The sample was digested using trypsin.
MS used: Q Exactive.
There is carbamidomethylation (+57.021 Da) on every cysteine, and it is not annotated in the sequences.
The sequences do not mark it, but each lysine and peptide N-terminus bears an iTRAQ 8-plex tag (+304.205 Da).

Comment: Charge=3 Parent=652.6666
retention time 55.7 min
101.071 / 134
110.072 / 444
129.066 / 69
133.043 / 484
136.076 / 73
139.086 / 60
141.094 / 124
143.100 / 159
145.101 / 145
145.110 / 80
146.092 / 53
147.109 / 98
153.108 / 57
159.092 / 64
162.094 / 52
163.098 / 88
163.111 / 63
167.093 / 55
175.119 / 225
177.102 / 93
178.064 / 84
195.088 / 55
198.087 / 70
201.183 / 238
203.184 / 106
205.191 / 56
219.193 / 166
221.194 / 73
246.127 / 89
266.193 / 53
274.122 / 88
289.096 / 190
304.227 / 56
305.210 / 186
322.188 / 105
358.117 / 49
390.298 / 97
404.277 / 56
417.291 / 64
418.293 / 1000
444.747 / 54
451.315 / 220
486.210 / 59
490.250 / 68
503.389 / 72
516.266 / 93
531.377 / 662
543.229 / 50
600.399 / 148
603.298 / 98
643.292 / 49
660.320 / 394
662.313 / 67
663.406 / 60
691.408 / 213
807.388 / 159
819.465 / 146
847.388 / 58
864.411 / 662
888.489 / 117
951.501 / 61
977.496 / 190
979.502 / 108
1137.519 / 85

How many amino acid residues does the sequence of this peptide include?
14 residues in total.

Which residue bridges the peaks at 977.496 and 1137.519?
The gap equals 160.023 and corresponds to cysteine (C) with carbamidomethylation, which has a residue mass of 160.031.

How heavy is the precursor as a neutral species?
(m/z − 1.00728) × 3 = 1954.978 Da.

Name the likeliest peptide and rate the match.
LLCQCLGFGSGHFR
Confidence: very strong
Competing matches: -

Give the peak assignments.
418.29 b1 | 531.38 b2 | 864.41 y8 | 133.04 imm C(cam) | 110.07 imm H | 660.32 y6 | 175.12 y1 | 691.41 b3 | 977.50 y9 | 289.10 internal CQ | 305.21 tag ion | 807.39 y7 | 819.47 b4 | 101.07 imm Q | 979.50 b5 | 322.19 y2 | 603.30 y5 | 390.30 a1 | 516.27 y4 | 246.13 internal LC-CO | 274.12 internal LC | 1137.52 y10 | 503.39 a2 | 951.50 a5 | 663.41 a3 | 847.39 y8-NH3 | 195.09 internal GH | 167.09 internal GH-CO | 643.29 y6-NH3

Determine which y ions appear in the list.
y1, y2, y4, y5, y6, y7, y8, y9 and y10.

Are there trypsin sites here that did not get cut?
No, none.

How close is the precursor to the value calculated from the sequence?
The error is -1.7 ppm, given a calculated m/z of 652.6677.